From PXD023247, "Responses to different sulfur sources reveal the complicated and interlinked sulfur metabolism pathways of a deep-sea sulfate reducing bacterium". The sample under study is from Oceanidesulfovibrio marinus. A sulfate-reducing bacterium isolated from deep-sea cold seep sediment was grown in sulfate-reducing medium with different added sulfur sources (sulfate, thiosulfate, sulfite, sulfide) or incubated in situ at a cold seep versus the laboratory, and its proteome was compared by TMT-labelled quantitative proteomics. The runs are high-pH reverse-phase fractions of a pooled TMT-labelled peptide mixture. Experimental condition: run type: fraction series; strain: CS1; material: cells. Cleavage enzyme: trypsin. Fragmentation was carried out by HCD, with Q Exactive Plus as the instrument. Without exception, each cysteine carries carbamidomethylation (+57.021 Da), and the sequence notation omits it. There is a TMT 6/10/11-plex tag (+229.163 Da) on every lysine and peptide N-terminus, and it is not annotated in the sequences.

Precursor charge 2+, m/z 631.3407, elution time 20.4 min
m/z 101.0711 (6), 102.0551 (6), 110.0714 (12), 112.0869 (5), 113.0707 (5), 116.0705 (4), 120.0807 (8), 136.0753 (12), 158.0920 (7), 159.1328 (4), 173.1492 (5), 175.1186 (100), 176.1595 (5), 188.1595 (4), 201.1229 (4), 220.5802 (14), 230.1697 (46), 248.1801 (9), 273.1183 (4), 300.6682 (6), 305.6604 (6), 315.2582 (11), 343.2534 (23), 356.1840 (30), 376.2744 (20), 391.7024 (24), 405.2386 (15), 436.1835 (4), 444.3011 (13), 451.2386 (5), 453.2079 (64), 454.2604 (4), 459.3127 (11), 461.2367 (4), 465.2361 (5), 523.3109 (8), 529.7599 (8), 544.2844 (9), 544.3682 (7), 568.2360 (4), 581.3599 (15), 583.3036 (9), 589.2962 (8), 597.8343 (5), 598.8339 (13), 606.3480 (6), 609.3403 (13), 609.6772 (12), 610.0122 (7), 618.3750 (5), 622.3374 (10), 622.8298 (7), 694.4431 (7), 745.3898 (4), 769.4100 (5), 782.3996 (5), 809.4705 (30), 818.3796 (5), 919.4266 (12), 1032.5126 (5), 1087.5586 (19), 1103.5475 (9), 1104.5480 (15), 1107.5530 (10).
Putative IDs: {"LTHIDYDR": "firm"}
Molecular formula: C53[13C]4H89N14[15N]O17 | Monoisotopic mass: 1260.6665 Da | Matched intensity: 56% | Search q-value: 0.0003 | Residues the ladder does not order: Y6-D7
Assigned peaks: 110.07 [Imm-H], 112.09 [Imm-R-NH3], 136.08 [Imm-Y], 158.09 [y1-NH3], 175.12 [y1], 230.17 [intact tag], 273.12 [y2-NH3], 315.26 [a1], 343.25 [b1], 405.24 [b5++], 436.18 [y3-NH3], 444.30 [b2], 453.21 [y3], 544.28 [b7++], 568.24 [y4], 581.36 [b3], 622.34 [precursor-H2O++], 622.83 [precursor-NH3++], 694.44 [b4], 809.47 [b5], 818.38 [y6], 919.43 [y7], 1087.56 [b7]